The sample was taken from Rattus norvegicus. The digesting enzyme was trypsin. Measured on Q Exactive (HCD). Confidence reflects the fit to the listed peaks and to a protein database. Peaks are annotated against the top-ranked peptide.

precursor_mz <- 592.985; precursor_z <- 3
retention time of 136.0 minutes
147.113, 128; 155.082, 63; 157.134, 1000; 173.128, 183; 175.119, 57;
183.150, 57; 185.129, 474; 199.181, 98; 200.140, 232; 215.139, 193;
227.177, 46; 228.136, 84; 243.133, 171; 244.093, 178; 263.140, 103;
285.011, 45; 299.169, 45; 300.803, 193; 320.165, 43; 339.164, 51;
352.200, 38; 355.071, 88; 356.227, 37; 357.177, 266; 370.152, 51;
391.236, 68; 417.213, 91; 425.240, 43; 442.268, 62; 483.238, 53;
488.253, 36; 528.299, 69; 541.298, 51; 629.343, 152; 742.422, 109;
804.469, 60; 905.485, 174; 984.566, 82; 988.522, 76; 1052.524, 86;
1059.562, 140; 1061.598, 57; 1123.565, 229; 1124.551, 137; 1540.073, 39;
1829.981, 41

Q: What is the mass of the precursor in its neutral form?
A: Taking the proton mass 1.00728 off the m/z and then multiplying by 3 gives 1775.933 Da.

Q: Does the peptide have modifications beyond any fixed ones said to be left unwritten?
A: Yes, the peptide carries oxidation on M8.

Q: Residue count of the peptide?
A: Residues: 15.

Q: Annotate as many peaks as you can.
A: 147.11: y1 +K; 391.24: y3 +ML; 528.30: y4 +H; 629.34: y5 +T; 742.42: y6 +L; 905.49: y7 +Y; 1052.52: y8 +M[+15.9949]; 1123.57: y9 +A; 185.13: b2 +AL; 541.30: b5 +LEN; 988.52: y8-CH4SO; 1059.56: y9-CH4SO; 157.13: a2; 199.18: int LL-CO; 200.14: int NI-CO; 215.14: int LT; 227.18: int LL; 228.14: int NI; 243.13: int LE; 244.09: int EN; 299.17: int NIA; 339.16: int LEN-H2O; 352.20: int LTH; 357.18: int LEN; 370.15: int THM; 483.24: int LTHM

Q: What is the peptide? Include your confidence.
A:
1. ALLENIAM[+15.9949]YLTHMLK (99%)

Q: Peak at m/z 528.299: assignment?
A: The ion observed at m/z 528.299 is y4. It represents the last 4 residues (HMLK), charge 1+.

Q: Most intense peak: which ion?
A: The signal at m/z 157.134 is annotated a2: the first 2 residues (AL), charge 1+, minus CO.

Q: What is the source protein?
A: Cysteine--tRNA ligase, cytoplasmic (Cars1, A6HYC6), residues 625 to 639; it is shared, with other genes numbering 1.

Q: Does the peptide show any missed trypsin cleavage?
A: No missed cleavages.